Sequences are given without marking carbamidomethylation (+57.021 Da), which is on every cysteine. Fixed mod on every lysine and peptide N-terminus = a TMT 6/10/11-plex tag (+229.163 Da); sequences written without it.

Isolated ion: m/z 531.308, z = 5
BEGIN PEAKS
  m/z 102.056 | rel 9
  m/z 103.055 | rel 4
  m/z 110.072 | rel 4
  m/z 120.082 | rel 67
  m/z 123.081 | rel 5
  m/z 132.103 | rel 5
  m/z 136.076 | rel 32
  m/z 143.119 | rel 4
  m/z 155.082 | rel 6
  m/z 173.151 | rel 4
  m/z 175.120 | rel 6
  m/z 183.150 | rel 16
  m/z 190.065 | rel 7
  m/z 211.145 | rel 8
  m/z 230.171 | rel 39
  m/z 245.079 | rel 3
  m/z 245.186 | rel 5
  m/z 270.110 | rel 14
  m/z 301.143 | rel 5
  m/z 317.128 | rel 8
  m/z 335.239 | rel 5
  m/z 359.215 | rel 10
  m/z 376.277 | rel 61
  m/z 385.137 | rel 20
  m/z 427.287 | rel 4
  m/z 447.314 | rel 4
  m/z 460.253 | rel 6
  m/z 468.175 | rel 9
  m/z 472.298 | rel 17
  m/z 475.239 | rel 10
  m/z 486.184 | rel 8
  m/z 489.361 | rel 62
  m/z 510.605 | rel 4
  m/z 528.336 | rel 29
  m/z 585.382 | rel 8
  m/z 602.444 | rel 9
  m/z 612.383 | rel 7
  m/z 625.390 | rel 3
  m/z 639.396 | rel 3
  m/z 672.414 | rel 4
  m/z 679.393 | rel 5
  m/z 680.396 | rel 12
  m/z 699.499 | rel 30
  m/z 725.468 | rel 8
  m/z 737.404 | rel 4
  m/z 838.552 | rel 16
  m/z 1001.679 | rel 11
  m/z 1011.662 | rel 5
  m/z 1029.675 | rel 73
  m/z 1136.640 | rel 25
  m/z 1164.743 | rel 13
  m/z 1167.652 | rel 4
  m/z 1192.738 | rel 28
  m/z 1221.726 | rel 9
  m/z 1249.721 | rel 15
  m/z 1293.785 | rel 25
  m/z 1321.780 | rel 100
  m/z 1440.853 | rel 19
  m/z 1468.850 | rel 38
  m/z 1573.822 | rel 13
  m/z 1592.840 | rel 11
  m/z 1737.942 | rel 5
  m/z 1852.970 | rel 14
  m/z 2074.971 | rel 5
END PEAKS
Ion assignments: y1 +K (376.277) | y2 +I (489.361) | y2++ (245.186) | y3 +I (602.444) | y4 +P (699.499) | b1 +E (359.215) | b2 +L (472.298) | b3 +L (585.382) | b4 +S (672.414) | b5 +K (1029.675) | b6 +Y (1192.738) | b7 +E (1321.780) | b8 +F (1468.850) | b11 +PGD (1737.942) | b12 +D (1852.970) | y9-NH3 (1167.652) | b5-H2O (1011.662) | a5 (1001.679) | a6 (1164.743) | a7 (1293.785) | a8 (1440.853) | PG internal (155.082) | PI-CO internal (183.150) | PI internal (211.145) | PGD internal (270.110) | PGDD internal (385.137) | PGDDT internal (486.184) | SKYE internal (737.404) | imm(E) (102.056) | imm(F) (120.082) | imm(Y) (136.076) | whole tag (230.171)
Hits:
1. ELLSKYEFPGDDTPIIK [confident]
Elemental formula: C115[13C]12H201N22[15N]3O35; Calculated monoisotopic mass: 2651.5031 Da; Matched intensity: 75%; Cleavages seen: 14 of 16; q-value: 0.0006; Organism: Cupriavidus necator; Residues whose order the peaks leave open: P9-D11

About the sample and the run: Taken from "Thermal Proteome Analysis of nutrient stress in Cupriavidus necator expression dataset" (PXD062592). The sample comes from Cupriavidus necator H16. Conditions of this sample: strain: H16; material: cells. The digesting enzyme was trypsin. Acquired on Q Exactive. Fragment m/z values are singly charged equivalents where a charge could be assigned, and as recorded otherwise.